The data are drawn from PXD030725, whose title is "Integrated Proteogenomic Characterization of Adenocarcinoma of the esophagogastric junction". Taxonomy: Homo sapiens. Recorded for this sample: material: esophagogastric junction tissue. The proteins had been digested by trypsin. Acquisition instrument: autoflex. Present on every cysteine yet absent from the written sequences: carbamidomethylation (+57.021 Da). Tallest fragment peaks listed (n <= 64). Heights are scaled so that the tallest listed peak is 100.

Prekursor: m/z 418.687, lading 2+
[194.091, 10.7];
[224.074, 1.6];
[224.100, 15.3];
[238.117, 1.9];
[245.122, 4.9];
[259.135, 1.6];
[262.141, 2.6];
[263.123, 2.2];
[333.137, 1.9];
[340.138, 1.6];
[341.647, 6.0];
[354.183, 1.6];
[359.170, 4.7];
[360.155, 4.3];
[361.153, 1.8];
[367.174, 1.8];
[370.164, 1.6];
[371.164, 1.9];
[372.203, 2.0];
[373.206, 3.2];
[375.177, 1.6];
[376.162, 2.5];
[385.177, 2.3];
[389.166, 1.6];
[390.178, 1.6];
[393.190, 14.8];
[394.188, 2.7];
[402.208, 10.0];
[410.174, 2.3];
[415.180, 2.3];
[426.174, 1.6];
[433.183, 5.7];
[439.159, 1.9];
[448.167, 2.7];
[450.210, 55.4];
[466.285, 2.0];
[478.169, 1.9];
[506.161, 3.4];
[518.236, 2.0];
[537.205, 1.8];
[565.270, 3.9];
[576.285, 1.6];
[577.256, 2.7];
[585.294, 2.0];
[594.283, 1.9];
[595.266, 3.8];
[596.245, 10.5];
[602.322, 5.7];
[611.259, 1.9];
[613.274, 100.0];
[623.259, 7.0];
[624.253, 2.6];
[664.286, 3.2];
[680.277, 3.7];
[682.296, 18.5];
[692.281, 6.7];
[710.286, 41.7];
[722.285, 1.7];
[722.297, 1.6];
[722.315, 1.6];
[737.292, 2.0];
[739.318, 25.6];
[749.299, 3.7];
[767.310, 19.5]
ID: GPS(-h2o)YGMSR
Confidence in the match: 90%
Calculated mass: 835.3647 Da | Bond coverage: 5 of 7 | Source protein: Transgelin (TAGLN, Q01995) | Protein positions: 5-12 | Protein's organism: Homo sapiens
Ion assignments: {"b3": 224.100, "y2-NH3": 245.122, "y6-NH3++": 333.137, "y6++": 341.647, "y3-H2O": 375.177, "y3-NH3": 376.162, "y7++": 390.178, "y3": 393.190, "p-NH3++": 410.174, "b5-H2O": 426.174, "y4-NH3": 433.183, "y4": 450.210, "y5-H2O": 595.266, "y5-NH3": 596.245, "y5": 613.274, "y6-H2O": 664.286, "y6": 682.296}